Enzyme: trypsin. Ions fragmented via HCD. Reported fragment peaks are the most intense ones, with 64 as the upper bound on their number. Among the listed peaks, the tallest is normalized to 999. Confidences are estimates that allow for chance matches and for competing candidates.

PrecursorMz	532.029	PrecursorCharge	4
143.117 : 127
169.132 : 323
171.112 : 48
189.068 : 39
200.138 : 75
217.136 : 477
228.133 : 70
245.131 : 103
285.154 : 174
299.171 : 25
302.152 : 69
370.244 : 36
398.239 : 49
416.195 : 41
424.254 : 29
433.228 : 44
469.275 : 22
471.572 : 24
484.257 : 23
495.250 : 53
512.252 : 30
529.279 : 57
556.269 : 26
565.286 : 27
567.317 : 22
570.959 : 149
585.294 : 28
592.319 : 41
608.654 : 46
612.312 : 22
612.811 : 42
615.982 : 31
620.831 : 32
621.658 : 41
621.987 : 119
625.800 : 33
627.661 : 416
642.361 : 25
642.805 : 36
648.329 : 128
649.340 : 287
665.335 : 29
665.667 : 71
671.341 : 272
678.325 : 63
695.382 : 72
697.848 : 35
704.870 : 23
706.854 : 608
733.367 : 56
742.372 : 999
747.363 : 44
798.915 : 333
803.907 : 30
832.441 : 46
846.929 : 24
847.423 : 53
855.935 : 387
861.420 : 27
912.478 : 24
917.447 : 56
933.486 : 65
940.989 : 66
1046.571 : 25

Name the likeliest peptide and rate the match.
IMGLNLADGGHLTHGAYTRK
Confidence: almost certain
Other candidates: -

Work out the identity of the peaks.
mz,ion
143.117,internal-GL-CO
171.112,internal-GL
189.068,internal-MG
200.138,internal-LN-CO
217.136,a2
228.133,internal-LN
245.131,b2
285.154,internal-GLN
299.171,internal-NLA
302.152,b3
398.239,internal-GLNL
416.195,internal-MGLN
433.228,y12^3+
471.572,y13^3+
495.250,y14^3+
512.252,b5-NH3
529.279,b5
570.959,y16^3+
592.319,y10^2+
608.654,y17^3+
612.312,y11-NH3^2+
620.831,y11^2+
627.661,y18^3+
642.361,b6
649.340,y12^2+
671.341,y19^3+
695.382,y6
697.848,y13-H2O^2+
706.854,y13^2+
733.367,y14-H2O^2+
742.372,y14^2+
798.915,y15^2+
832.441,y7
846.929,y16-H2O^2+
847.423,y16-NH3^2+
855.935,y16^2+
861.420,b17^2+
912.478,y17^2+
933.486,y8
940.989,y18^2+
1046.571,y9

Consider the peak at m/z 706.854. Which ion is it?
The m/z 706.854 peak is y13^2+, meaning the last 13 residues (DGGHLTHGAYTRK), charge 2+.

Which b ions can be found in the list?
b2, b3, b5, b6 and b17.

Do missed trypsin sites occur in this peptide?
No cut occurred after R19, so the count is 1.

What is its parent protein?
glycine hydroxymethyltransferase (FGENESH: predicted gene_10.321, A0A0K3CKY5, Rhodotorula toruloides), residues 130 to 149.